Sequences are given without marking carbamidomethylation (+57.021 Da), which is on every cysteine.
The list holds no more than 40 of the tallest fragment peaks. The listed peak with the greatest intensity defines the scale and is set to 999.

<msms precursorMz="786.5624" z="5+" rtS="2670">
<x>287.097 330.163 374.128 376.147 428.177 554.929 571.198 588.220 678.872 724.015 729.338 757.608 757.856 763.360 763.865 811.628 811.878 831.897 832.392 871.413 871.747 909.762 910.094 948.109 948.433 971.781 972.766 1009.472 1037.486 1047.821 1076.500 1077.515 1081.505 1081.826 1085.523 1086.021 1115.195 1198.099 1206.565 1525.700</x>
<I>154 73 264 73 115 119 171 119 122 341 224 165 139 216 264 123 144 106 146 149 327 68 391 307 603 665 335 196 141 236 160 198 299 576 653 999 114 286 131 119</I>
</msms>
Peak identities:
287.10  internal GND
330.16  internal TDI
374.13  internal DSGN
554.93  y13 3+
571.20  b6-NH3
588.22  b6
724.02  y18 3+
763.36  y12 2+
763.87  y12 2+ isotope
831.90  y13 2+
832.39  y13 2+ isotope
871.41  y22 3+
871.75  y22 3+ isotope
909.76  y23 3+
948.11  y24 3+
971.78  y25 3+
1009.47  y26 3+
1047.82  y27 3+
1076.50  y18-H2O 2+
1077.52  y8
1081.51  y28 3+
1085.52  y18 2+
1086.02  y18 2+ isotope
1198.10  y20 2+
1206.57  y9
1525.70  y12
Rank 1: VDSGNDVTDIADDGCPKPPEIAHGYVEHSVRYQCK [high]
Elemental formula: C166H254N48O59S2; Precursor error: -0.9 ppm; From protein: Haptoglobin (HP, P00738); Precursor neutral mass: 3927.776 Da; Residues the ladder does not order: V1-D6, G14-C15, P16-K17, P18-A22, G24-V26, H28-K35

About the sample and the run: Sample: Homo sapiens. Urine samples processed on a 96-well MStern blot plate were analysed by proteomics to discover urinary biomarkers of ovarian cyst. The sample: material: urine; method: MStern blot, Q Exactive, 75 min gradient, DDA. Dissociation method: HCD.